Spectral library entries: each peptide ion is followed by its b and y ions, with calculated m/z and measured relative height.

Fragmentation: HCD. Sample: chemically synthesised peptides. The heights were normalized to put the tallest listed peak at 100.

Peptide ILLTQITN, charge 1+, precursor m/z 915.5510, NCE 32
133.061[9.0] [y1];
227.175[100.0] [b2];
234.108[21.0] [y2];
340.259[45.0] [b3];
441.307[30.0] [b4];
569.366[67.0] [b5];
682.450[12.0] [b6]

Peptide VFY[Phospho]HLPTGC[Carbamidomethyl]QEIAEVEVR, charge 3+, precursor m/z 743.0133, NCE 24
175.119[4.0] [y1];
247.144[1.0] [b2];
274.187[7.0] [y2];
403.230[9.0] [y3];
408.235[4.0] [y7^2+];
469.712[1.0] [b7^2+];
502.298[16.0] [y4];
536.785[5.0] [y9^2+];
578.238[7.0] [b9^2+];
616.801[5.0] [y10^2+];
627.233[3.0] [b4];
631.341[31.0] [y5];
642.268[26.0] [b10^2+];
645.311[3.0] [y11^2+];
695.835[2.0] [y12^2+];
702.378[98.0] [y6];
706.789[100.0] [b11^2+];
740.317[18.0] [b5];
744.362[17.0] [y13^2+];
763.331[36.0] [b12^2+];
798.849[15.0] [b13^2+];
815.462[47.0] [y7];
837.370[1.0] [b6];
863.371[11.0] [b14^2+];
912.905[3.0] [b15^2+];
938.417[8.0] [b7];
944.505[27.0] [y8];
977.426[4.0] [b16^2+];
990.948[11.0] [y16^2+];
995.439[7.0] [b8];
1064.482[4.0] [y17^2+];
1072.563[10.0] [y9];
1155.469[11.0] [b9];
1283.528[2.0] [b10];
1289.615[2.0] [y11];
1412.570[6.0] [b11]

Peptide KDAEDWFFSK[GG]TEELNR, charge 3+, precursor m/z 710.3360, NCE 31
175.119[10.0] [y1];
244.129[5.0] [b2];
289.162[12.0] [y2];
315.166[3.0] [b3];
402.246[17.0] [y3];
444.209[4.0] [b4];
502.262[17.0] [y7^2+];
531.289[30.0] [y4];
545.778[19.0] [y8^2+];
559.236[17.0] [b5];
619.312[16.0] [y9^2+];
660.331[49.0] [y5];
745.315[30.0] [b6];
761.379[100.0] [y6];
864.381[8.0] [b13^2+];
892.384[40.0] [b7];
943.439[3.0] [y14^2+];
1003.517[14.0] [y7];
1039.452[19.0] [b8];
1090.549[35.0] [y8];
1126.484[11.0] [b9];
1237.617[15.0] [y9];
1384.686[4.0] [y10]

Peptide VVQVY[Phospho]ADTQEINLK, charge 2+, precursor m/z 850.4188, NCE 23
147.113[6.0] [y1];
199.144[11.0] [b2];
260.197[3.0] [y2];
327.203[61.0] [b3];
374.240[28.0] [y3];
426.271[17.0] [b4];
487.324[5.0] [y4];
616.366[15.0] [y5];
669.301[17.0] [b5];
687.321[10.0] [y11^2+];
740.338[6.0] [b6];
744.425[6.0] [y6];
751.350[100.0] [y12^2+];
800.885[10.0] [y13^2+];
845.473[13.0] [y7];
855.365[4.0] [b7];
956.412[4.0] [b8];
960.500[15.0] [y8];
1031.537[40.0] [y9];
1084.471[4.0] [b9];
1274.566[52.0] [y10];
1326.598[4.0] [b11];
1373.635[43.0] [y11]

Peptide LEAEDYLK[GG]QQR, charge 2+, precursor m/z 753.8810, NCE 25
175.119[21.0] [y1];
243.134[61.0] [b2];
303.178[20.0] [y2];
314.171[28.0] [b3];
431.236[53.0] [y3];
443.214[18.0] [b4];
475.264[6.0] [y6^2+];
532.778[9.0] [y7^2+];
558.241[21.0] [b5];
597.299[14.0] [y8^2+];
632.818[100.0] [y9^2+];
673.374[72.0] [y4];
697.339[35.0] [y10^2+];
721.304[18.0] [b6];
786.458[55.0] [y5];
834.388[19.0] [b7];
949.521[47.0] [y6];
1064.548[67.0] [y7];
1076.526[23.0] [b8];
1193.591[38.0] [y8];
1204.584[9.0] [b9];
1264.628[56.0] [y9];
1332.643[10.0] [b10]